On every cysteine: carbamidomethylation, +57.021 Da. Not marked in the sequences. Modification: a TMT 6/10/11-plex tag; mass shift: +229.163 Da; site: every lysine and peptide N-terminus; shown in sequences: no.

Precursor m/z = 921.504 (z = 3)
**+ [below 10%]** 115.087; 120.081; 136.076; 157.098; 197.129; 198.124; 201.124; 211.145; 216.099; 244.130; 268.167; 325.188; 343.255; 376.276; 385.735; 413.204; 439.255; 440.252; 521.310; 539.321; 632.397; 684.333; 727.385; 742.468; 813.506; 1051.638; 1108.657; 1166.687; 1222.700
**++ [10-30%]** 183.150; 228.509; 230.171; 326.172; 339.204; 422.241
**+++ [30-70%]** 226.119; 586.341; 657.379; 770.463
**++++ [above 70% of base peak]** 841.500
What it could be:
1) LQDALAPLGGGSQSPIDLPQITVVGS (probable)
Formula: C119[13C]4H205N30[15N]O40 | Monoisotopic mass: 2761.5065 Da | Backbone bonds with an ion: 8 of 25 | Source protein: Vacuolar protein sorting-associated protein 1 (VPS1, P21576) | Organism: Saccharomyces cerevisiae
Annotation:
- internal VG, 157.098
- internal PL-CO, 183.150
- internal PQ-CO, 198.124
- internal TV, 201.124
- internal PL, 211.145
- internal SQ, 216.099
- internal PQ, 226.119
- cleaved tag, 230.171
- y3-H2O, 244.130
- internal PLG, 268.167
- internal PLGG, 325.188
- internal PID, 326.172
- internal LPQ, 339.204
- b1, 343.255
- internal SPID, 413.204
- internal PIDL, 439.255
- internal PQIT, 440.252
- internal PQITV, 539.321
- b3, 586.341
- b4, 657.379
- a5, 742.468
- b5, 770.463
- a6, 813.506
- b6, 841.500
- b8, 1051.638
- b9, 1108.657
- b11, 1222.700

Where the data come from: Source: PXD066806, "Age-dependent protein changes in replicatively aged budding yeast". The material is from Saccharomyces cerevisiae. The protease used was trypsin. Source instrument: Q Exactive.